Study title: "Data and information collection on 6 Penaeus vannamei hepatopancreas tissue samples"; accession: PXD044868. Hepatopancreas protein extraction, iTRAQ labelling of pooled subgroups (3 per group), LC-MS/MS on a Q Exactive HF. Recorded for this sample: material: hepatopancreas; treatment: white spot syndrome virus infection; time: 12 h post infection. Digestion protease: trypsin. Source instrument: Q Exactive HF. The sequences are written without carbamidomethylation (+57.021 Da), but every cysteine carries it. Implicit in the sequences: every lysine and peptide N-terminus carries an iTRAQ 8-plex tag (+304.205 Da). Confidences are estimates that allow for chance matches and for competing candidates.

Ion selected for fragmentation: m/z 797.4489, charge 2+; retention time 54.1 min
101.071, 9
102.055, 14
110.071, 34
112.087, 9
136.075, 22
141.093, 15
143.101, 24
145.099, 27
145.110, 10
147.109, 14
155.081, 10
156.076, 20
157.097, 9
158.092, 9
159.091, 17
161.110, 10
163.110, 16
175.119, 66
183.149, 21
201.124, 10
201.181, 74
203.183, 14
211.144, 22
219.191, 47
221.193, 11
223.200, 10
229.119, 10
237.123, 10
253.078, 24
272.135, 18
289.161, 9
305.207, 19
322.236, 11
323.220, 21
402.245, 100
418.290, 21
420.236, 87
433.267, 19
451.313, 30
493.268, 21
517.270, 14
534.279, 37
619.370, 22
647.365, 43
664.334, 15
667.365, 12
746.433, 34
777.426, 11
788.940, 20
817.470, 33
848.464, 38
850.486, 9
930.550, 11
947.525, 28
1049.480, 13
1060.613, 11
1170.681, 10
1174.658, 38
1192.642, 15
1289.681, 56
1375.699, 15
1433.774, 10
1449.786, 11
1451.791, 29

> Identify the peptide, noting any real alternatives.
DNLVAIFDINR (99%)

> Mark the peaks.
immonium R-NH3	112.09
y1-NH3	158.09
y1	175.12
internal DI-CO	201.12
internal DI	229.12
y2-NH3	272.14
y2	289.16
y3	402.25
b1	420.24
y4	517.27
b2	534.28
a3	619.37
b3	647.37
y5	664.33
b4	746.43
y6	777.43
precursor-NH3^2	788.94
b5	817.47
y7	848.46
b6	930.55
y8	947.53
y9	1060.61
y10	1174.66
b8	1192.64

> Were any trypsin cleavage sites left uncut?
The peptide contains none.

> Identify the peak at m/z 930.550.
The ion b6 accounts for m/z 930.550: the first 6 residues (DNLVAI), charge 1+.

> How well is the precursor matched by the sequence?
Theory gives m/z 797.4487; the error is then +0.2 ppm.